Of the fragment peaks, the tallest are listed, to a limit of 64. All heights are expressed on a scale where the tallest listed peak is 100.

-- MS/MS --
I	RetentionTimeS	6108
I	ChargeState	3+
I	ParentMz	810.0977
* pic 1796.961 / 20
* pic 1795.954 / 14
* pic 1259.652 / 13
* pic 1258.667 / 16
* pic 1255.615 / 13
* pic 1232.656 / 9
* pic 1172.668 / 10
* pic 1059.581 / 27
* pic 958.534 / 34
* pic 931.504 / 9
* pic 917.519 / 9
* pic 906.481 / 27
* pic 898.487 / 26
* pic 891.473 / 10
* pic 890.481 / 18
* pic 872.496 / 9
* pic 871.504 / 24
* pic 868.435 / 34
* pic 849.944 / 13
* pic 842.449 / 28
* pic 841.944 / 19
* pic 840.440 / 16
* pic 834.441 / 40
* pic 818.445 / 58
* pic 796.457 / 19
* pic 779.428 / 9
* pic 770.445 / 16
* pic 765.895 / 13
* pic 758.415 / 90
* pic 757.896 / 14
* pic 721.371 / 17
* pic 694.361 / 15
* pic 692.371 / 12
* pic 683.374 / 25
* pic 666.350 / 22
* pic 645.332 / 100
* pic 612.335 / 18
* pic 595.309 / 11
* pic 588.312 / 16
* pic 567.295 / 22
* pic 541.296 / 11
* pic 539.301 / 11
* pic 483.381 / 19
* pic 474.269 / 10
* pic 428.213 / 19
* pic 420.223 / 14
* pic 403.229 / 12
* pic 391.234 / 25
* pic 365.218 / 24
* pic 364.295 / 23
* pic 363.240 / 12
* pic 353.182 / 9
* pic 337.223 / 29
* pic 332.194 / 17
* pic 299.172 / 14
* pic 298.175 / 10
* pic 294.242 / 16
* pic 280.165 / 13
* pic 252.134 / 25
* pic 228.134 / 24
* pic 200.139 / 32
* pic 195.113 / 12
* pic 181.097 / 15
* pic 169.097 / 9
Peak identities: 200.14 a2, 228.13 b2, 299.17 b3, 332.19 y3, 403.23 y4, 428.21 b4, 474.27 y5, 541.30 b5, 588.31 y6, 595.31 b6-17, 612.34 b6, 645.33 y7, 666.35 b7-17, 683.37 b7, 758.42 y8, 779.43 b8-17, 796.46 b8, 871.50 y9, 958.53 y10, 1059.58 y11, 1172.67 y12, 1255.62 b12
Match: NIAELAALSQDELTSILGNAANAK picked at isotope +1 (confidence 0.90)
Elemental formula: C103H175N29O38
Explained intensity: 42%
Backbone bonds with an ion: 17 of 23
Source protein: DNA repair endonuclease XPF (ERCC4, Q92889)

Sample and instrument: Sample origin: Homo sapiens. Conditions of this sample: strain: U2OS; treatment: hydroxyurea; time: 24 h; extract: His10-SUMO-2 conjugate purification (denaturing). The proteins were cleaved with trypsin. MS2 fragmentation method: HCD.